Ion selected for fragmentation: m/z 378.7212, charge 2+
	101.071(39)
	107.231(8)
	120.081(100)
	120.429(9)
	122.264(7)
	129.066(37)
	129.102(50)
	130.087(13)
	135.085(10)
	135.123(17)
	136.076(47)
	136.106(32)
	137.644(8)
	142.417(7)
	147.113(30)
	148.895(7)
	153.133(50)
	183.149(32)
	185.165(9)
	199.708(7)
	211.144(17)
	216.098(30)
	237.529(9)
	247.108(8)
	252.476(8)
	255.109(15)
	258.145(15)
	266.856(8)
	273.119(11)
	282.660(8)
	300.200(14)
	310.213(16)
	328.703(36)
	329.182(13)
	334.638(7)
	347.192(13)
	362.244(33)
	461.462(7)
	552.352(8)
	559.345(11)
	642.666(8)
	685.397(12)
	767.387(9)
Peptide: AGSQLFK[Label:13C(6)], probability 98%
Chemical formula: C28[13C]6H55N9O10
Calculated monoisotopic mass: 755.4273 Da
Precursor mass error: +0.7 ppm
Bonds covered: 5 of 6
From protein: Unconventional myosin-VIIb (Myo7b, Q99MZ6)
Protein positions: 612-618
Protein's organism: Mus musculus
Neutral mass: 755.428 Da
Order not fixed by the main ion series: Q4-L5
Annotated peaks:
m/z 120.081: imm(F)
m/z 153.133: y1
m/z 101.071: a2
m/z 129.066: b2
m/z 136.106: y1-NH3
m/z 216.098: b3
m/z 135.123: y1-H2O
m/z 255.109: int. GSQ-H2O
m/z 300.200: y2
m/z 329.182: int. SQL
m/z 685.397: y6
m/z 273.119: int. GSQ

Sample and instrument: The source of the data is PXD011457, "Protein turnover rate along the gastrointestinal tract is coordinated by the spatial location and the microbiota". The sample comes from Mus musculus. Epithelial cells were lysed in boiling SDS buffer, digested with LysC by FASP and fractionated by SAX into pH fractions. Mucus samples were prepared by FASP with guanidinium chloride. Analysis was by nanoLC-MS/MS on a Q Exactive. MS/MS fragmentation: HCD.